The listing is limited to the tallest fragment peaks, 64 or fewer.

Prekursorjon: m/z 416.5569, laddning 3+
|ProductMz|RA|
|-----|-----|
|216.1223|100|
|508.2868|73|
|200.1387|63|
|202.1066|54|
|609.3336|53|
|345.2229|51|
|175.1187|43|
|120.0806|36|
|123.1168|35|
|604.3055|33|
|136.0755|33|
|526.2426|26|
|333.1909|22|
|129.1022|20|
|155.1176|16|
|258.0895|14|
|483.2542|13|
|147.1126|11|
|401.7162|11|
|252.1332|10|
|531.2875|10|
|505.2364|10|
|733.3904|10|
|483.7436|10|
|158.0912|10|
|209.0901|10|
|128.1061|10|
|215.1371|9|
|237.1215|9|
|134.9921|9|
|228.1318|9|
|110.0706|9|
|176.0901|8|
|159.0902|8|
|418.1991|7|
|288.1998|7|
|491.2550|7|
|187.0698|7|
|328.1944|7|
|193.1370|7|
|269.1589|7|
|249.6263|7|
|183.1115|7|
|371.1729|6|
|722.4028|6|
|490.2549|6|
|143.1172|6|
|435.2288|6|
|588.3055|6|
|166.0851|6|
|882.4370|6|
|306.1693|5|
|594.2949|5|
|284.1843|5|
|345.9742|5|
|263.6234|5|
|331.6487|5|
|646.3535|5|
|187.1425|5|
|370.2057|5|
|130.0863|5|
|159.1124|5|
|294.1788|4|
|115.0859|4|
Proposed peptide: [Delta:H(2)C(2)]-NKPC[Carbamidomethyl]ITYGLR - high
Precursor error: -0.3 ppm
Explained intensity: 34%
Measured neutral mass: 1246.649 Da
Order not fixed by the main ion series: N1-K2
Peaks accounted for:
ion	m/z
immonium Y	136.0755
y1-17	158.0912
y1	175.1187
b2-17	252.1332
b4^2+	263.6234
b2	269.1589
y2	288.1998
y3-17	328.1944
y3	345.2229
internal-PC[Carbamidomethyl]I	371.1729
y8^2+	490.2549
y4-17	491.2550
y4	508.2868
b4	526.2426
y5	609.3336
y7	882.4370

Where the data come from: Organism of origin: Mus musculus. Sample conditions: strain: C57BL/6; material: jejunum enterocytes. The proteins were cleaved with trypsin. Ion dissociation was performed by HCD.